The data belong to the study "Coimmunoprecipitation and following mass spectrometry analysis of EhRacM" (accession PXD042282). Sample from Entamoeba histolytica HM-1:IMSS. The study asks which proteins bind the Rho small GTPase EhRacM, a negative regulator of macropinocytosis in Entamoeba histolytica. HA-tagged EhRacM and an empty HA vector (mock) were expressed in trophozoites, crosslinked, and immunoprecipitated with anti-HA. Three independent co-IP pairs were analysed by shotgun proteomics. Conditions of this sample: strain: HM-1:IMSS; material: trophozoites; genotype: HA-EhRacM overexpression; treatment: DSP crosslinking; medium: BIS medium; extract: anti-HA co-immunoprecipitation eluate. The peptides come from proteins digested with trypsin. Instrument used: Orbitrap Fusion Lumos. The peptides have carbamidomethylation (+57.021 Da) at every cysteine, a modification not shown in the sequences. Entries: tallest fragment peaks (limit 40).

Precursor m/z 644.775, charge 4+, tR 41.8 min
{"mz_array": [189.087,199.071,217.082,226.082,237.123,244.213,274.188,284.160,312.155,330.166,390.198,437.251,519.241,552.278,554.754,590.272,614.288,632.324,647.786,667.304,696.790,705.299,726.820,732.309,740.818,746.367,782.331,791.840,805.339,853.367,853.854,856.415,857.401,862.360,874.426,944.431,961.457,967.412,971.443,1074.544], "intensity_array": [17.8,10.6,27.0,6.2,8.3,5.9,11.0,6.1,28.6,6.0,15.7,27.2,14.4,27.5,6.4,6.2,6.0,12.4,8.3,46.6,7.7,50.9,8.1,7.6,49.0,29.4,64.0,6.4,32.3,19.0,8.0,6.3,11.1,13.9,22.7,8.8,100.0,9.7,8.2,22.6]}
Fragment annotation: y2 = 274.188, y3 = 437.251, y4 = 552.278, y5 = 667.304, y6 = 782.331, y7 = 853.367, y8 = 967.412, b5 = 614.288, b7 = 856.415, b8 = 971.443, b9^2 = 554.754, b10^2 = 590.272, b11^2 = 647.786, b12^2 = 705.299, b13^2 = 740.818, b14^2 = 805.339, b15^2 = 862.360, b12-NH3^2 = 696.790, b13-NH3^2 = 732.309, b15-NH3^2 = 853.854
Likeliest peptide: KQNNELEDHADDAENADDDYVR
Posterior probability: 0.99
Chemical formula: C103H154N32O46
Theoretical neutral mass: 2575.0695 Da
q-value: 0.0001
From protein: Myosin heavy chain (EHI_140720, C4M3P4)
Precursor neutral mass: 2575.071 Da
Residues whose order the peaks leave open: K1-E5, L6-E7, V21-R22